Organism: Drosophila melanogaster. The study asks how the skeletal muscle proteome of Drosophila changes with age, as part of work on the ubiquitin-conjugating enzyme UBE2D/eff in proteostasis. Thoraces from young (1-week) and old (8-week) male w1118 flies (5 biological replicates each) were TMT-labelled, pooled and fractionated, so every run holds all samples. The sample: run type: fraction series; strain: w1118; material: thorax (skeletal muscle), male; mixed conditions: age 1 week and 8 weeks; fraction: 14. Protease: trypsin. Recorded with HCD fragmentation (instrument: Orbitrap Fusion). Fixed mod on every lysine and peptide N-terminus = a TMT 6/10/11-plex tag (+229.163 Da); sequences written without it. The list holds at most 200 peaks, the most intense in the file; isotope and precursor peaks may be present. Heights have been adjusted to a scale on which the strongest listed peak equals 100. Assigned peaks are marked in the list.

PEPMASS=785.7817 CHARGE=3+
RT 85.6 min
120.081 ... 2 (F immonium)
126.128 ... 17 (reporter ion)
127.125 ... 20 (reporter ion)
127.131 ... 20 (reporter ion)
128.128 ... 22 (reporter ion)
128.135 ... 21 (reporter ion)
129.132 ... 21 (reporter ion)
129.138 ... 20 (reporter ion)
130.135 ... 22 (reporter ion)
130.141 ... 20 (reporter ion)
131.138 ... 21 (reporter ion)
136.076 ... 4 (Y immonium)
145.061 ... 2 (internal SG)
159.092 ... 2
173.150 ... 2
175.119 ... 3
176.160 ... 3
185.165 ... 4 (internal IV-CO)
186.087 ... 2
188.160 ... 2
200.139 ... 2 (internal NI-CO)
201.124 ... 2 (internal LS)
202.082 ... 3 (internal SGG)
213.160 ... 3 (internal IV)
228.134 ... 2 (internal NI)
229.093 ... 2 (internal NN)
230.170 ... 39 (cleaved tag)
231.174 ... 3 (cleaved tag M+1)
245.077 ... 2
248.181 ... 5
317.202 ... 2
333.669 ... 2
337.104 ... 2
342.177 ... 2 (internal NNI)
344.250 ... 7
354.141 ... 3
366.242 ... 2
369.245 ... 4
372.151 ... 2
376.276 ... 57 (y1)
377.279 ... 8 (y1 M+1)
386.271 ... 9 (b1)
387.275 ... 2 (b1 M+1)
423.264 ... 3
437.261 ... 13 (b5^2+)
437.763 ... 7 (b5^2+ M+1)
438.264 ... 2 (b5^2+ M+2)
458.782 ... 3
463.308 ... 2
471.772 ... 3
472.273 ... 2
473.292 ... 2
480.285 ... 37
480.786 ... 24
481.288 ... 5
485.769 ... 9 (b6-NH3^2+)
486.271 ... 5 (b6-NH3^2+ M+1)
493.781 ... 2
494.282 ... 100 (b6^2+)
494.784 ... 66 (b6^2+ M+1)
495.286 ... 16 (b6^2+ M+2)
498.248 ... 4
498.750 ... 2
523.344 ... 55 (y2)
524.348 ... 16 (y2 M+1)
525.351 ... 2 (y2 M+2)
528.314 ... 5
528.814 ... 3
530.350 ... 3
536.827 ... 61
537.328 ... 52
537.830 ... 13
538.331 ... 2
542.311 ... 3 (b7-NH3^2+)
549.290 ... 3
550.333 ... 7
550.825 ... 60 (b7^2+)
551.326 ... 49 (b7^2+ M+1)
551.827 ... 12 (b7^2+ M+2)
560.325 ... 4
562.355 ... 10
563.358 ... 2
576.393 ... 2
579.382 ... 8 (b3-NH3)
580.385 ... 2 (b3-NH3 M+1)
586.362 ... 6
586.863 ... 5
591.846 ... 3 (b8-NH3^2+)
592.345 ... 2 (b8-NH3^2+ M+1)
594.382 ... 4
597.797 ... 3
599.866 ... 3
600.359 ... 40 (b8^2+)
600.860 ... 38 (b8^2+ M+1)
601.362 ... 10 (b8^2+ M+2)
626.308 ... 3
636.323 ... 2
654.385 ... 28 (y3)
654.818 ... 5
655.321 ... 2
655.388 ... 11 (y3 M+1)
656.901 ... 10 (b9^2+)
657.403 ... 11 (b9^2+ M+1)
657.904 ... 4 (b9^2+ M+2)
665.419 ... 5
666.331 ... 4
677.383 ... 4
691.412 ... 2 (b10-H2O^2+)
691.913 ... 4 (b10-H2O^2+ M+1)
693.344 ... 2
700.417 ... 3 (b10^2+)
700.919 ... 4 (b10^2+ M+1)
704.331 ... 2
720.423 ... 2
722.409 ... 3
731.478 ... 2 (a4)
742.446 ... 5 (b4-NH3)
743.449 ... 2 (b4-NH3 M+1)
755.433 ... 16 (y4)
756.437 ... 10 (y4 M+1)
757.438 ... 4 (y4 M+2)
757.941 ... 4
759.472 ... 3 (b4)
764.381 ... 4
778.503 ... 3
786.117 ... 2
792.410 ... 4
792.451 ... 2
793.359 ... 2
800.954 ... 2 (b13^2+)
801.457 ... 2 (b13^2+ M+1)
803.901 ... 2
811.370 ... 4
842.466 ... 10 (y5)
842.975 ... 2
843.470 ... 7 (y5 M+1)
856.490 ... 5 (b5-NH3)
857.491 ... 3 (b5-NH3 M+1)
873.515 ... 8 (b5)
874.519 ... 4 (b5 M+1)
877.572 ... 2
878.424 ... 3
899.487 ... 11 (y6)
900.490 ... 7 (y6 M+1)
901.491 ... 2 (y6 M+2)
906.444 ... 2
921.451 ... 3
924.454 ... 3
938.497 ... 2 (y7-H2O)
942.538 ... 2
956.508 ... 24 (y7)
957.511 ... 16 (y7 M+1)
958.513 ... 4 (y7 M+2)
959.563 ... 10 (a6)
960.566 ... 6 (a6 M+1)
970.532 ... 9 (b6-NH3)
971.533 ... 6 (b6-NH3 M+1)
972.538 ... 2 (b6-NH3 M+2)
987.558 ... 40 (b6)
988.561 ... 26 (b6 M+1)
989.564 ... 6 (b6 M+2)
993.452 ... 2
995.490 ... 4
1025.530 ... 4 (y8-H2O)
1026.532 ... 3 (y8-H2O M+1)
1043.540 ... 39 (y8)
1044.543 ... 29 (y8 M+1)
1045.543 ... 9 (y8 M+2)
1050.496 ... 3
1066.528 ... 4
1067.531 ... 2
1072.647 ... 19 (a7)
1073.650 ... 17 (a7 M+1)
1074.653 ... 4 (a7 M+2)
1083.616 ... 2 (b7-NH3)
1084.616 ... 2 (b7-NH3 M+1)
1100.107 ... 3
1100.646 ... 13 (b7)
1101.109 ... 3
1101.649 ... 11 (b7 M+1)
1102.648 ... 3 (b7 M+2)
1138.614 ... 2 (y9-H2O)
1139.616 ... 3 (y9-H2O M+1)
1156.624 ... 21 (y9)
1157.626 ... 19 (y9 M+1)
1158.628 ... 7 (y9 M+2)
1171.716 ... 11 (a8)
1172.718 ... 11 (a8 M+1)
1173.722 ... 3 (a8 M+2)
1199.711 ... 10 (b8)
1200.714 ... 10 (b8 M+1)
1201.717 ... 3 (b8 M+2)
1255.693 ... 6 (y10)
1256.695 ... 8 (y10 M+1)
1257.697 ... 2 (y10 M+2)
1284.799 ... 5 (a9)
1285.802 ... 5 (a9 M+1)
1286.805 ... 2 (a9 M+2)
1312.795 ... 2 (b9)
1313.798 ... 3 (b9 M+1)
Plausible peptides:
1. RPLYNNIVLSGGSTMFK - 0.99
Modifications: only the fixed ones; Formula: C101[13C]8H177N25[15N]2O28S; Calculated mass: 2354.3186 Da; Precursor mass error: +2.0 ppm; Share of listed intensity explained: 78%; Protein: Actin-related protein 3 (Arp3, P32392); Order not fixed by the main ion series: P2-Y4